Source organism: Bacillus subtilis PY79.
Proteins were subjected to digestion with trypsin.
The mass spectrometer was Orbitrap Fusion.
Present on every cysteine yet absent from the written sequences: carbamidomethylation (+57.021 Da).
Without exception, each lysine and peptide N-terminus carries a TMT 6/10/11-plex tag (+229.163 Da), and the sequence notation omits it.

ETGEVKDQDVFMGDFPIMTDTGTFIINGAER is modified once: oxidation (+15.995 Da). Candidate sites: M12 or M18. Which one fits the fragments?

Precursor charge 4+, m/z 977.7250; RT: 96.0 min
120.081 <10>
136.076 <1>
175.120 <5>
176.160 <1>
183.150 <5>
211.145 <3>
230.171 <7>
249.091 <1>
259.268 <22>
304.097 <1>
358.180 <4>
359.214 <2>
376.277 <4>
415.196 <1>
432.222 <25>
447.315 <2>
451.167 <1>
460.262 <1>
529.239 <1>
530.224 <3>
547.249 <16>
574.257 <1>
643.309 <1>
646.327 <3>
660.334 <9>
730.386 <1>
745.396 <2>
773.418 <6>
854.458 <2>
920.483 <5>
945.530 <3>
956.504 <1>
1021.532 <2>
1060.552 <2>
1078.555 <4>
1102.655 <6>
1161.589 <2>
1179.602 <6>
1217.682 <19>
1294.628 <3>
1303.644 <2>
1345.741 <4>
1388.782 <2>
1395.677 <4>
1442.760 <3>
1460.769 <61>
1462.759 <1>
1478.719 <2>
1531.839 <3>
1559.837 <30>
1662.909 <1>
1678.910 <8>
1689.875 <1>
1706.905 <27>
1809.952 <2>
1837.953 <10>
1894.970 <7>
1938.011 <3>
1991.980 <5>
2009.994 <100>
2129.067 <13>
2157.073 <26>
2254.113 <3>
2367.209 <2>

Take b12 at 1837.953, b14 at 2009.994 and b15 at 2157.073: this evidence fits M18 and not M12. Modification site M18, peptide ETGEVKDQDVFMGDFPIM(ox)TDTGTFIINGAER.

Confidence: 90%
Peak assignments:
immonium F	120.081
y1	175.120
int PI-28	183.150
int PI	211.145
tag ion	230.171
int M(ox)T	249.091
int MGD	304.097
int PIM(ox)	358.180
b1	359.214
y4-17	415.196
y4	432.222
int FMGD	451.167
b2	460.262
y5-17	529.239
int PIM(ox)TD	574.257
b4	646.327
b5	745.396
y10-17	1060.552
b6	1102.655
y11-17	1161.589
b7	1217.682
b8	1345.741
b9-18	1442.760
b9	1460.769
a10	1531.839
b10	1559.837
a11	1678.910
b11-17	1689.875
b11	1706.905
a12	1809.952
b12	1837.953
b13	1894.970
b14-18	1991.980
b14	2009.994
a15	2129.067
b15	2157.073
b16	2254.113
b17	2367.209